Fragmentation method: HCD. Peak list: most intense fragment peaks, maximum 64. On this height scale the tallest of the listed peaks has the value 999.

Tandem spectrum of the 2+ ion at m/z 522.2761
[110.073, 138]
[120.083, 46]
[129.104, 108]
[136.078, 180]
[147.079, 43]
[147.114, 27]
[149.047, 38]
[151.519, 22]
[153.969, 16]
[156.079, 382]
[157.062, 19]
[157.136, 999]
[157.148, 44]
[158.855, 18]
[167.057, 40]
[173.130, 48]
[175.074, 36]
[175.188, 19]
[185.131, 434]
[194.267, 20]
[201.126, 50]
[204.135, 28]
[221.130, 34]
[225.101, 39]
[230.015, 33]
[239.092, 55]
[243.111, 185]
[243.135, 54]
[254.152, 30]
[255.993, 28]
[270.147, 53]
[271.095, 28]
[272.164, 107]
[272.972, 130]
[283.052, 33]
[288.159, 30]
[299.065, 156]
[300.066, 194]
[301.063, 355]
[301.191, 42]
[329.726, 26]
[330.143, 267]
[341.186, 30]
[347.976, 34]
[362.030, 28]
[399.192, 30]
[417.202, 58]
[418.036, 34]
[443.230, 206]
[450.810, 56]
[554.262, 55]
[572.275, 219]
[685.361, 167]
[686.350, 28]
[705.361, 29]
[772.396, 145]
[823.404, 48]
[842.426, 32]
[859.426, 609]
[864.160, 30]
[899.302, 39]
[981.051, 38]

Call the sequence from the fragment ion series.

With m/z 522.2761 and charge 2+, the precursor has a neutral mass of 1042.538 Da.

Reading from the C-terminal end, the y series starts at water plus a proton (19.018):
y1 156.079: +137.061 = H
y2 243.111: +87.032 = S
y3 330.143: +87.032 = S
y4 443.230: +113.087 = L/I
y5 572.275: +129.045 = E
y6 685.361: +113.086 = L/I
y7 772.396: +87.035 = S
y8 859.426: +87.030 = S
Gap from the last y ion to MH+: 184.12 = a gap that could be A + L/I

b ladder as read from the N-terminus, with a proton (1.007) as the base:
b2 185.131: +184.124 = a gap that could be A + L/I
b3 272.164: +87.033 = S

Partial sequence: <184.124>SSLELSSH. L = Leu or Ile.

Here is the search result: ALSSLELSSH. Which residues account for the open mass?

Gap 184.124 -> AL (184.121)
The peptide's calculated mass is 1042.529 Da.

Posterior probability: 99%
Peak assignments: 110.07: H immonium, 147.08: internal SS-CO, 156.08: y1, 157.06: internal SS-H2O, 157.14: a2, 173.13: internal LS-CO, 175.07: internal SS, 185.13: b2, 201.13: internal LS, 225.10: y2-H2O, 243.11: y2, 243.14: internal LE, 254.15: b3-H2O, 270.15: internal LSS-H2O, 272.16: b3, 288.16: internal LSS, 330.14: y3, 341.19: b4-H2O, 417.20: internal SSLE, 443.23: y4, 554.26: y5-H2O, 572.28: y5, 685.36: y6, 772.40: y7, 859.43: y8